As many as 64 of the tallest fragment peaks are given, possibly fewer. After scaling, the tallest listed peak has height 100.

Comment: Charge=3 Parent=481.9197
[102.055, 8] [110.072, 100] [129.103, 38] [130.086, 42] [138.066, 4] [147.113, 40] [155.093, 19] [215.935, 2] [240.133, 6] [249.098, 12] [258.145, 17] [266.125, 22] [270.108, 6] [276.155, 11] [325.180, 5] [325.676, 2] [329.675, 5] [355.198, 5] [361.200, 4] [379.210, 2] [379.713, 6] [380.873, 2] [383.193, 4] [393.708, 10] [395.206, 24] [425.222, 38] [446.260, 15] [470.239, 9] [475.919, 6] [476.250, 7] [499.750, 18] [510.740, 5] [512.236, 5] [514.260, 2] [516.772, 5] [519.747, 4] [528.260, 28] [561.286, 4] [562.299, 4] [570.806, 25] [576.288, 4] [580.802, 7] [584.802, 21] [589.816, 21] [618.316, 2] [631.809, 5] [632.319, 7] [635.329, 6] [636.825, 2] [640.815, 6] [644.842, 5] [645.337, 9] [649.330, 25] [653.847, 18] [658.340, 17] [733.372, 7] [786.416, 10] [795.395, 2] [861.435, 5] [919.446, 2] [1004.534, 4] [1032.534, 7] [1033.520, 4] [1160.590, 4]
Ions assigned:
147.113  y1
276.155  y2
446.260  y4
561.286  y5
658.340  y6
329.675  y6^2+
795.395  y7
476.250  y8^2+
589.816  y10^2+
653.847  y11^2+
266.125  b2
379.210  b3
325.180  b5^2+
786.416  b6
393.708  b6^2+
499.750  b8^2+
528.260  b9^2+
584.802  b10^2+
649.330  b11^2+
129.103  y1-H2O
130.086  y1-NH3
258.145  y2-H2O
644.842  y11-H2O^2+
645.337  y11-NH3^2+
249.098  b2-NH3
361.200  b3-H2O
632.319  b5-NH3
519.747  b9-NH3^2+
576.288  b10-NH3^2+
640.815  b11-NH3^2+
475.919  prec-H2O^3+
270.108  internal PDG
383.193  internal PDGL
512.236  internal PDGLE
102.055  imm(E)
110.072  imm(H)
Sequence: HQLNRHPDGLEK
Conf.: 99%
Chemical formula: C61H98N22O19; Theoretical neutral mass: 1442.7379 Da; Precursor mass error: -0.4 ppm; Matched intensity: 72%; Bond coverage: 11 of 11; Organism: Frankia alni; Precursor neutral mass: 1442.737 Da

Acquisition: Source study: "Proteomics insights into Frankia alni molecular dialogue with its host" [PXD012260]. Source species: Frankia alni ACN14a. Digested with trypsin. Mass spectrometer used: Q Exactive.